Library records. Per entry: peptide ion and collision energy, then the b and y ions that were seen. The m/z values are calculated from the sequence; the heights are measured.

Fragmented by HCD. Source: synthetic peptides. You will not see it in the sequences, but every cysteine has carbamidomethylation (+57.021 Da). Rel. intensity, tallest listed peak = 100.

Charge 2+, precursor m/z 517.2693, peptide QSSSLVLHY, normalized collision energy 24
-----
182.081 : 54 "y1"
216.098 : 19 "b2"
303.130 : 2 "b3"
319.140 : 39 "y2"
322.692 : 1 "y5++"
366.208 : 4 "y6++"
409.724 : 9 "y7++"
426.732 : 16 "b8++"
432.224 : 64 "y3"
531.293 : 100 "y4"
644.377 : 36 "y5"
731.409 : 23 "y6"
818.441 : 42 "y7"
852.457 : 9 "b8"
905.473 : 15 "y8"
-----

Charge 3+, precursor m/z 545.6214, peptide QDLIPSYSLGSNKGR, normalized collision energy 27
-----
244.093 : 4 "b2"
309.670 : 1 "y6++"
357.177 : 7 "b3"
366.212 : 1 "y7++"
409.728 : 1 "y8++"
491.259 : 3 "y9++"
534.775 : 4 "y10++"
583.302 : 100 "y11++"
618.332 : 9 "y6"
639.844 : 8 "y12++"
696.386 : 7 "y13++"
731.416 : 3 "y7"
753.899 : 3 "y14++"
818.448 : 4 "y8"
1165.596 : 1 "y11"
-----

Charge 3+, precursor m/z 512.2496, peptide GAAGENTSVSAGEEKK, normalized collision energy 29
-----
129.066 : 57 "b2"
147.113 : 8 "y1"
200.103 : 10 "b3"
257.124 : 3 "b4"
275.208 : 7 "y2"
374.695 : 7 "y7++"
404.250 : 2 "y3"
467.746 : 7 "y9++"
518.269 : 6 "y10++"
575.291 : 25 "y11++"
590.314 : 19 "y5"
639.812 : 24 "y12++"
661.352 : 15 "y6"
668.323 : 100 "y13++"
703.842 : 94 "y14++"
748.384 : 50 "y7"
847.452 : 23 "y8"
934.484 : 26 "y9"
1035.532 : 10 "y10"
1149.575 : 3 "y11"
-----

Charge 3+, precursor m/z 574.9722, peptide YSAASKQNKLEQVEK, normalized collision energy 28
-----
147.113 : 11 "y1"
251.103 : 40 "b2"
276.155 : 9 "y2"
322.140 : 6 "b3"
375.224 : 3 "y3"
393.177 : 3 "b4"
489.754 : 3 "b9++"
503.282 : 6 "y4"
546.296 : 6 "b10++"
622.354 : 6 "y10++"
632.325 : 9 "y5"
665.870 : 26 "y11++"
701.388 : 37 "y12++"
736.907 : 100 "y13++"
745.409 : 11 "y6"
780.423 : 83 "y14++"
788.902 : 3 "b14++"
-----

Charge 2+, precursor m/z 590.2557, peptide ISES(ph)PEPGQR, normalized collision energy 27
-----
175.119 : 8 "y1"
201.123 : 23 "b2"
303.178 : 2 "y2"
330.166 : 2 "b3"
342.177 : 6 "y6++"
360.199 : 4 "y3"
425.676 : 3 "y7++"
457.252 : 100 "y4"
490.198 : 16 "y8++"
497.164 : 7 "b4"
533.714 : 36 "y9++"
586.294 : 7 "y5"
683.347 : 72 "y6"
723.260 : 13 "b6"
850.345 : 21 "y7"
979.388 : 10 "y8"
1005.392 : 1 "b9"
1066.420 : 27 "y9"
-----

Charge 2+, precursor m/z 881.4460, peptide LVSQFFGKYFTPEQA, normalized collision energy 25
-----
213.160 : 14 "b2"
218.114 : 24 "y2"
300.192 : 3 "b3"
347.156 : 3 "y3"
428.250 : 4 "b4"
444.209 : 100 "y4"
545.257 : 19 "y5"
575.319 : 9 "b5"
609.321 : 1 "b10++"
659.845 : 1 "b11++"
692.325 : 3 "y6"
708.372 : 2 "b12++"
722.387 : 7 "b6"
772.893 : 3 "b13++"
775.370 : 1 "y13++"
779.409 : 2 "b7"
836.922 : 3 "b14++"
855.388 : 2 "y7"
907.504 : 4 "b8"
983.483 : 2 "y8"
1040.505 : 14 "y9"
1070.567 : 7 "b9"
1187.573 : 15 "y10"
1217.635 : 14 "b10"
1318.683 : 45 "b11"
1334.642 : 9 "y11"
1462.700 : 1 "y12"
1544.778 : 7 "b13"
1549.732 : 5 "y13"
-----

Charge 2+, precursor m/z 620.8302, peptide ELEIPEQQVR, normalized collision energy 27
-----
175.119 : 1 "y1"
243.134 : 12 "b2"
372.177 : 31 "b3"
378.704 : 18 "y6++"
435.246 : 3 "y7++"
485.261 : 3 "b4"
530.305 : 2 "y4"
659.347 : 2 "y5"
756.400 : 100 "y6"
869.484 : 9 "y7"
998.527 : 8 "y8"
-----

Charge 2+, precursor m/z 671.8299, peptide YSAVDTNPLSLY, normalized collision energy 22
-----
182.081 : 100 "y1"
251.103 : 10 "b2"
295.165 : 83 "y2"
322.140 : 8 "b3"
382.197 : 29 "y3"
421.208 : 18 "b4"
536.235 : 14 "b5"
592.334 : 82 "y5"
637.283 : 15 "b6"
751.326 : 60 "b7"
848.378 : 11 "b8"
922.452 : 7 "y8"
961.463 : 40 "b9"
1021.520 : 4 "y9"
1048.495 : 51 "b10"
1161.579 : 26 "b11"
-----

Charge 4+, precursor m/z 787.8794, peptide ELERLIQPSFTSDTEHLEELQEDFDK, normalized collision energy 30
-----
147.113 : 15 "y1"
243.134 : 8 "b2"
262.140 : 19 "y2"
321.184 : 7 "b5++"
409.208 : 27 "y3"
441.756 : 10 "b7++"
524.235 : 20 "y4"
528.278 : 12 "b4"
641.362 : 26 "b5"
653.278 : 24 "y5"
701.828 : 13 "y11++"
754.446 : 72 "b6"
756.338 : 12 "y19+++"
781.336 : 15 "y6"
816.873 : 7 "y13++"
874.386 : 10 "y14++"
882.504 : 100 "b7"
894.420 : 15 "y7"
917.903 : 34 "y15++"
942.460 : 3 "b16++"
968.426 : 46 "y16++"
1023.463 : 16 "y8"
1041.961 : 32 "y17++"
1066.589 : 7 "b9"
1085.477 : 22 "y18++"
1134.003 : 59 "y19++"
1152.505 : 27 "y9"
1265.590 : 17 "y10"
1402.649 : 11 "y11"
-----

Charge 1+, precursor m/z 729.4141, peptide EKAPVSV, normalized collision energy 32
-----
205.118 : 12 "y2"
258.145 : 10 "b2"
304.187 : 6 "y3"
329.182 : 33 "b3"
401.239 : 100 "y4"
426.235 : 5 "b4"
472.277 : 28 "y5"
525.303 : 10 "b5"
600.372 : 2 "y6"
612.335 : 8 "b6"
-----

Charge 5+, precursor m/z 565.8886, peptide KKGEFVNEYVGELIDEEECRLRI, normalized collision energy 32
-----
129.102 : 17 "b2++"
132.102 : 6 "y1"
288.203 : 1 "y2"
359.213 : 4 "y5++"
401.287 : 2 "y3"
402.224 : 1 "b7++"
423.734 : 4 "y6++"
443.261 : 1 "b4"
444.891 : 1 "y10+++"
466.745 : 13 "b8++"
488.256 : 6 "y7++"
548.277 : 8 "b9++"
552.777 : 31 "y8++"
590.330 : 2 "b5"
597.811 : 6 "b10++"
610.290 : 100 "y9++"
626.322 : 6 "b11++"
666.832 : 56 "y10++"
689.398 : 3 "b6"
690.843 : 16 "b12++"
723.375 : 18 "y11++"
747.385 : 6 "b13++"
787.896 : 3 "y12++"
803.441 : 2 "b7"
816.406 : 31 "y13++"
865.941 : 4 "y14++"
932.484 : 3 "b8"
1095.547 : 2 "b9"
-----

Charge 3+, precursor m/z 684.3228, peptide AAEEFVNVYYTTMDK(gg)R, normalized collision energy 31
-----
143.081 : 47 "b2"
175.119 : 14 "y1"
272.124 : 20 "b3"
332.166 : 4 "y4++"
382.690 : 5 "y5++"
401.167 : 12 "b4"
417.257 : 55 "y2"
433.213 : 5 "y6++"
514.745 : 4 "y7++"
532.284 : 27 "y3"
548.235 : 9 "b5"
596.277 : 7 "y8++"
647.304 : 7 "b6"
663.324 : 39 "y4"
702.832 : 5 "y10++"
752.367 : 6 "y11++"
761.346 : 13 "b7"
764.372 : 65 "y5"
825.901 : 3 "y12++"
860.415 : 23 "b8"
865.420 : 100 "y6"
1023.478 : 4 "b9"
1028.483 : 93 "y7"
1191.546 : 65 "y8"
1290.615 : 9 "y9"
1404.658 : 13 "y10"
-----

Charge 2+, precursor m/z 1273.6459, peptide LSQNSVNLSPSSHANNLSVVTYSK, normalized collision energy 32
-----
147.113 : 7 "y1"
201.123 : 4 "b2"
234.145 : 35 "y2"
329.182 : 7 "b3"
397.208 : 43 "y3"
443.225 : 13 "b4"
498.256 : 100 "y4"
530.257 : 17 "b5"
597.324 : 72 "y5"
629.325 : 9 "b6"
696.393 : 20 "y6"
743.368 : 22 "b7"
783.425 : 35 "y7"
802.407 : 15 "y15++"
825.895 : 4 "b16++"
845.923 : 9 "y16++"
856.452 : 28 "b8"
882.437 : 4 "b17++"
896.509 : 15 "y8"
902.465 : 4 "y17++"
925.953 : 4 "b18++"
943.484 : 13 "b9"
959.487 : 20 "y18++"
975.487 : 4 "b19++"
1009.021 : 9 "y19++"
1010.552 : 11 "y9"
1052.537 : 11 "y20++"
1075.545 : 2 "b21++"
1109.559 : 13 "y21++"
1124.595 : 20 "y10"
1157.077 : 4 "b22++"
1173.588 : 9 "y22++"
1195.632 : 24 "y11"
1217.104 : 7 "y23++"
1332.691 : 17 "y12"
1351.660 : 9 "b13"
1419.723 : 11 "y13"
1422.697 : 9 "b14"
1506.755 : 7 "y14"
1536.740 : 7 "b15"
1603.807 : 91 "y15"
1650.783 : 7 "b16"
1690.839 : 50 "y16"
1763.867 : 11 "b17"
1803.924 : 13 "y17"
1850.899 : 4 "b18"
1917.966 : 17 "y18"
1949.968 : 9 "b19"
-----

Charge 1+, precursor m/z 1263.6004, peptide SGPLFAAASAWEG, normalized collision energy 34
-----
242.114 : 100 "b3"
355.198 : 76 "b4"
391.161 : 27 "y3"
502.266 : 88 "b5"
573.303 : 74 "b6"
644.340 : 77 "b7"
715.377 : 45 "b8"
802.409 : 23 "b9"
873.446 : 6 "b10"
1188.568 : 6 "b12"
-----